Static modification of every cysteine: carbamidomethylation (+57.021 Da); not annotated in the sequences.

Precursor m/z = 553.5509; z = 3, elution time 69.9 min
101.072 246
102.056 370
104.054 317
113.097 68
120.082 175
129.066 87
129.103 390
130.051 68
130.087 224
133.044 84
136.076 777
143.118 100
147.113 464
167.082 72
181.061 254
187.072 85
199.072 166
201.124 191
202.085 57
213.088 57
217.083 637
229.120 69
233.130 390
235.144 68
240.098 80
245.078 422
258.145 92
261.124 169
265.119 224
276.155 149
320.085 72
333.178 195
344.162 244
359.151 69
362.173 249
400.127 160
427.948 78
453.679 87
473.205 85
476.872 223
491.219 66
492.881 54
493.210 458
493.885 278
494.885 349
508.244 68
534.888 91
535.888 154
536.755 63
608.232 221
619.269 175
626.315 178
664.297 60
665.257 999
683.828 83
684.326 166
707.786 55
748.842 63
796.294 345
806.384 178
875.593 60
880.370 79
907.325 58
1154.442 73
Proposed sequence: DEPYTEQMGN(+0.98)CGEK
Probability correct: 99%
Modified residues: deamidation on N10
Monoisotopic mass: 1657.6236 Da
Precursor mass error: +4.4 ppm
Share of listed intensity explained: 66%
Bond coverage: 9 of 13
Measured neutral mass: 1657.631 Da
Assignments: 101.072 -> Imm-Q, 102.056 -> Imm-E, 104.054 -> Imm-M, 129.103 -> y1-H2O, 130.087 -> y1-NH3, 133.044 -> Imm-C(cam), 136.076 -> Imm-Y, 147.113 -> y1, 187.072 -> internal GE, 217.083 -> a2, 233.130 -> internal PY-CO, 245.078 -> b2, 258.145 -> y2-H2O, 261.124 -> internal PY, 265.119 -> internal YT, 276.155 -> y2, 333.178 -> y3, 344.162 -> internal PYT-H2O, 362.173 -> internal PYT, 453.679 -> y8-H2O++, 493.210 -> y4, 608.232 -> y5, 619.269 -> internal PYTEQ, 665.257 -> y6, 707.786 -> y12++, 796.294 -> y7, 907.325 -> y8-NH3, 1154.442 -> y10

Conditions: The sample was sourced from Homo sapiens. Sample conditions: material: colorectal tissue, microdissected cells (FFPE); clinical group: adenoma. Precursors were fragmented using HCD.